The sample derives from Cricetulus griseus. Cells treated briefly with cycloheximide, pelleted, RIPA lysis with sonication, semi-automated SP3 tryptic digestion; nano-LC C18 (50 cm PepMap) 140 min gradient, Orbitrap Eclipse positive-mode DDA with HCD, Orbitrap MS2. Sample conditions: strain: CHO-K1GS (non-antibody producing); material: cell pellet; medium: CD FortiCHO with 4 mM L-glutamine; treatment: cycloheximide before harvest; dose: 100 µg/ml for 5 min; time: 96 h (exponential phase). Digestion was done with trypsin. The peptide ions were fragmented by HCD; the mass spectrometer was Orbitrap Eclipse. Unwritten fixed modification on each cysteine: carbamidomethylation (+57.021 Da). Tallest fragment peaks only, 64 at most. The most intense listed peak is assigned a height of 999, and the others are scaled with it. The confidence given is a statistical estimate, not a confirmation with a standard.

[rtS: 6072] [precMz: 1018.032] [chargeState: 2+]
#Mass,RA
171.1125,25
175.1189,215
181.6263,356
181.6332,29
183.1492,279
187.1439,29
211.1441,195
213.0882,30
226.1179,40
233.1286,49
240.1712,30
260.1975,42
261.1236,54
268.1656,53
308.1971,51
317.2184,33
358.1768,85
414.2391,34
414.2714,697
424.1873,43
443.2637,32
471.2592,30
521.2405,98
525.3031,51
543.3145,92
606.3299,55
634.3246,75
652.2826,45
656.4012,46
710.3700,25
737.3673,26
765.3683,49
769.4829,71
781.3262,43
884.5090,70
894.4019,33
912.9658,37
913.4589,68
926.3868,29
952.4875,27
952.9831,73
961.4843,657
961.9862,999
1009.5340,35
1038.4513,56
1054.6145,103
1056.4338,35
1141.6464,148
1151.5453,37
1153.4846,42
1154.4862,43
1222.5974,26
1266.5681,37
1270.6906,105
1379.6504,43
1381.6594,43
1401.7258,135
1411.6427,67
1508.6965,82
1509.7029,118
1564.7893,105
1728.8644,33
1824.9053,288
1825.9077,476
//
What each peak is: GI internal at 171.1125; a2 at 183.1492; b2 at 211.1441; PY-CO internal at 233.1286; y2 at 260.1975; PY internal at 261.1236; PGI internal at 268.1656; b3 at 308.1971; y3 at 317.2184; PPY internal at 358.1768; y4 at 414.2714; PYY internal at 424.1873; a4 at 443.2637; b4 at 471.2592; PPYY internal at 521.2405; y5-H2O at 525.3031; y5 at 543.3145; a5 at 606.3299; b5 at 634.3246; PPYYM internal at 652.2826; y6 at 656.4012; a6 at 737.3673; b6 at 765.3683; y7 at 769.4829; PPYYME internal at 781.3262; y8 at 884.5090; b7 at 894.4019; y16++ at 912.9658; y17-H2O++ at 952.4875; y17++ at 961.4843; y17++ isotope at 961.9862; b9 at 1038.4513; y10 at 1054.6145; y11 at 1141.6464; b10 at 1151.5453; b11 at 1266.5681; y12 at 1270.6906; b12 at 1379.6504; y13 at 1401.7258; y14 at 1564.7893; y16 at 1824.9053; y16 isotope at 1825.9077
Plausible peptides:
- LPPYYMESGIDLLEPGIK - 99%
Chemical formula: C95H147N19O28S; Calculated monoisotopic mass: 2034.0384 Da; Bond coverage: 16 of 17; Measured neutral mass: 2034.049 Da